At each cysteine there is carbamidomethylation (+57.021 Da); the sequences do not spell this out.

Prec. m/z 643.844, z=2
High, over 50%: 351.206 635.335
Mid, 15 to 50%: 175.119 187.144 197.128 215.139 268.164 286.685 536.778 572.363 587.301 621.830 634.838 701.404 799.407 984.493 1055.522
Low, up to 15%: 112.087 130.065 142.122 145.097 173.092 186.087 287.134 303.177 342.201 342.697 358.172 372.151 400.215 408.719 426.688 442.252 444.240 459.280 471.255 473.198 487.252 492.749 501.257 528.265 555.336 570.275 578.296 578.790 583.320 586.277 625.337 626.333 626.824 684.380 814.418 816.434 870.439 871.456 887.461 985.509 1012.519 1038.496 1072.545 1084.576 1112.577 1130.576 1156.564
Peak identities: 351.21 [y5^2+], 635.34 [parent-NH3^2+], 175.12 [y1], 587.30 [y10^2+], 634.84 [parent-H2O^2+], 187.14 [a2], 215.14 [b2], 701.40 [y5], 1055.52 [y9-NH3], 197.13 [b2-H2O], 536.78 [y9^2+], 799.41 [y6-NH3], 268.16 [b3-H2O], 572.36 [y4], 870.44 [y7-NH3], 1156.56 [y10-NH3], 303.18 [y2], 1112.58 [b10], 684.38 [y5-NH3], 186.09 [int. AN], 112.09 [imm. R-NH3], 501.26 [y8^2+], 578.79 [y10-NH3^2+], 1084.58 [a10], 400.22 [b4], 586.28 [b6], 816.43 [y6], 442.25 [y3-NH3], 555.34 [y4-NH3], 342.20 [y5-H2O^2+], 444.24 [y7^2+], 1072.55 [y9], 372.15 [int. ANAD], 492.75 [y8-NH3^2+], 145.10 [int. TA-CO], 358.17 [int. TANA], 471.26 [b5], 408.72 [y6^2+], 342.70 [y5-NH3^2+], 528.27 [y9-NH3^2+], 887.46 [y7], 173.09 [int. TA], 459.28 [y3], 287.13 [int. TAN], 578.30 [y10-H2O^2+]
Top candidate: ITANADELRQR, secure
Modifications: none; Matched intensity: 80%; Cleavages seen: 10 of 10; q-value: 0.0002; Source protein: Apolipoprotein A-IV (APOA4, M3W955); Position in protein: 256-266; Precursor neutral mass: 1285.673 Da; Order taken from the database: none

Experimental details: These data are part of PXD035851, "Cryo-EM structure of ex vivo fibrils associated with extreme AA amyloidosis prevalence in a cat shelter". The biological source of the sample is Felis catus. Sample details: strain: domestic short hair; material: kidney; health: AA amyloidosis with renal failure; setting: animal shelter. For digestion, trypsin was used. Fragmentation: HCD; instrument: Q Exactive.